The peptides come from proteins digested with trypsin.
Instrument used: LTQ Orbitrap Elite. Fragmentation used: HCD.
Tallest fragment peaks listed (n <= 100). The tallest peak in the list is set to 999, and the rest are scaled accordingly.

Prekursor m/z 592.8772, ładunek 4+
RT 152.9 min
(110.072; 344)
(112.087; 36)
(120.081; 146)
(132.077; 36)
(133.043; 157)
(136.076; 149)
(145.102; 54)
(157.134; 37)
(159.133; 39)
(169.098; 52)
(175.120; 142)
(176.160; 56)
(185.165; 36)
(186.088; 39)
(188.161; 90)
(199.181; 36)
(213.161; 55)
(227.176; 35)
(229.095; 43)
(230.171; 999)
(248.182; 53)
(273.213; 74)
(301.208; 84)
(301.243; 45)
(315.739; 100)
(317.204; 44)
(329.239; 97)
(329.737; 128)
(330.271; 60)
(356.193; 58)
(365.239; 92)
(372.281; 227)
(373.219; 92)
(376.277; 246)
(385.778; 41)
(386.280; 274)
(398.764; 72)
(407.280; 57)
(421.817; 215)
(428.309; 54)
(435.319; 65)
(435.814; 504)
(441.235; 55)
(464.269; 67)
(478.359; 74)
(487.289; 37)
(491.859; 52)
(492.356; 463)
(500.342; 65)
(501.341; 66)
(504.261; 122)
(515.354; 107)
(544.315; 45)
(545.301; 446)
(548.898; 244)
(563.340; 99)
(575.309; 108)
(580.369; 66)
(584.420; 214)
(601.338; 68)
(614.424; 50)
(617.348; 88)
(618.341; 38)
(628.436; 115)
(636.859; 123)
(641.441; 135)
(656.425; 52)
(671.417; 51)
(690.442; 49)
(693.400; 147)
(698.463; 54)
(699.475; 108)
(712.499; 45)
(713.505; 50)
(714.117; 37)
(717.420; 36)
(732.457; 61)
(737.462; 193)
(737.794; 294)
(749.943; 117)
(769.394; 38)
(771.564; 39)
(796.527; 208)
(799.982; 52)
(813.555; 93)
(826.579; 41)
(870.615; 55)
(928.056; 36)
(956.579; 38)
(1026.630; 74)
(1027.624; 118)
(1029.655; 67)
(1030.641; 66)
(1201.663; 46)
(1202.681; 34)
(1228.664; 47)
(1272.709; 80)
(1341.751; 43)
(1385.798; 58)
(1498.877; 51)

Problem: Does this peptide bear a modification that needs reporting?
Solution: Yes. To report: a TMT 6/10/11-plex tag on the N-terminus, a TMT 6/10/11-plex tag on K2, carbamidomethylation on C10 and a TMT 6/10/11-plex tag on K15.

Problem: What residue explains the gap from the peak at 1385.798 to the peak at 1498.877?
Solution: gap=113.079; residue=leucine or isoleucine (L/I); residue mass=113.084

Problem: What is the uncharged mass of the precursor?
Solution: The neutral mass is 2367.480 Da, from (m/z − 1.00728) × 4.

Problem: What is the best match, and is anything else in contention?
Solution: [TMT6plex]-AK[TMT6plex]LVILANNC[Carbamidomethyl]PALRK[TMT6plex]
Probability: 99%

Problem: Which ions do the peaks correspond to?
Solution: 376.277 is y1; 813.555 is y5; 407.280 is y5(2+); 544.315 is y7(2+); 1201.663 is y8; 601.338 is y8(2+); 1272.709 is y9; 636.859 is y9(2+); 1385.798 is y10; 693.400 is y10(2+); 1498.877 is y11; 749.943 is y11(2+); 301.208 is b1; 329.737 is b2(2+); 386.280 is b3(2+); 870.615 is b4; 435.814 is b4(2+); 492.356 is b5(2+); 548.898 is b6(2+); 584.420 is b7(2+); 641.441 is b8(2+); 698.463 is b9(2+); 515.354 is y2-NH3; 628.436 is y3-NH3; 699.475 is y4-NH3; 796.527 is y5-NH3; 398.764 is y5-NH3(2+); 273.213 is a1; 112.087 is R-NH3 immonium; 133.043 is C(cam) immonium; 230.171 is tag ion

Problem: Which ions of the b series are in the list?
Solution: b1, b2, b3, b4, b5, b6, b7, b8 and b9.

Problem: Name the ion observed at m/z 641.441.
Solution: At m/z 641.441: b8(2+), corresponding to the first 8 residues (AKLVILAN), charge 2+.

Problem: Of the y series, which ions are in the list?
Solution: y1, y5, y7, y8, y9, y10 and y11.

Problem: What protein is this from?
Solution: Large ribosomal subunit protein eL30 (Rpl30, P62889), residues 43 to 57.